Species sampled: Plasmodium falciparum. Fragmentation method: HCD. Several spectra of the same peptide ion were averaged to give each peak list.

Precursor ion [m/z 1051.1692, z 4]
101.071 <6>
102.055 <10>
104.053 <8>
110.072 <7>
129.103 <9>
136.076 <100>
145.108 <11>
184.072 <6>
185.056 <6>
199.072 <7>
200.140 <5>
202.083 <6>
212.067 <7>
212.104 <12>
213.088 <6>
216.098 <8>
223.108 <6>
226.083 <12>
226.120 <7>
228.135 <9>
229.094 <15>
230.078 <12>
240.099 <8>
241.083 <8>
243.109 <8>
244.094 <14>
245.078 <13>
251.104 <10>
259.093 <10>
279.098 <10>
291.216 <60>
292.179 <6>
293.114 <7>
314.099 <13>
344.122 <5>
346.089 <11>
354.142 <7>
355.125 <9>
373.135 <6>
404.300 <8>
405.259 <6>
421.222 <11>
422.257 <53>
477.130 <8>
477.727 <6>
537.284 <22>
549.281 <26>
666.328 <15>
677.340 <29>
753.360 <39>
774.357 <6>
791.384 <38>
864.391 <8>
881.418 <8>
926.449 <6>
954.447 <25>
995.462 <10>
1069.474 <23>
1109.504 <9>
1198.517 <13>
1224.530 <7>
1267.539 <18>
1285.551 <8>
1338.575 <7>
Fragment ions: Q immonium (101.071), E immonium (102.055), M immonium (104.053), Y immonium (136.076), cleaved tag (145.108), internal ND-CO (202.083), internal QS (216.098), internal SY-CO (223.108), internal NE-H2O (226.083), internal NN (229.094), internal ND (230.078), internal EE-H2O (241.083), internal QN (243.109), internal NE (244.094), internal DE (245.078), internal SY (251.104), internal EE (259.093), internal YD (279.098), y1 (291.216), b1 (292.179), internal YE (293.114), internal NDN (344.122), internal DDD (346.089), internal NEE-H2O (355.125), internal NEE (373.135), b2 (421.222), y2 (422.257), internal MDDD (477.130), y3 (537.284), b3 (549.281), y4 (666.328), b4 (677.340), y5 (753.360), b5-NH3 (774.357), b5 (791.384), y6-NH3 (864.391), y6 (881.418), a6 (926.449), b6 (954.447), y7 (995.462), b7 (1069.474), y8 (1109.504), b8 (1198.517), y9 (1224.530), b9-H2O (1267.539), b9 (1285.551), y10 (1338.575)
Leading candidate: [+144.1021]-FEQQNYDESYMDDDYEQNEEFNDNNQSEDMK[+144.1021], 0.99
Elemental formula: C169[13C]6H245N43[15N]2O72S2
Calculated monoisotopic mass: 4200.6477 Da
Explained intensity: 86%
Cleavages seen: 19 of 30
Order not shown by the fragments: Y10-F21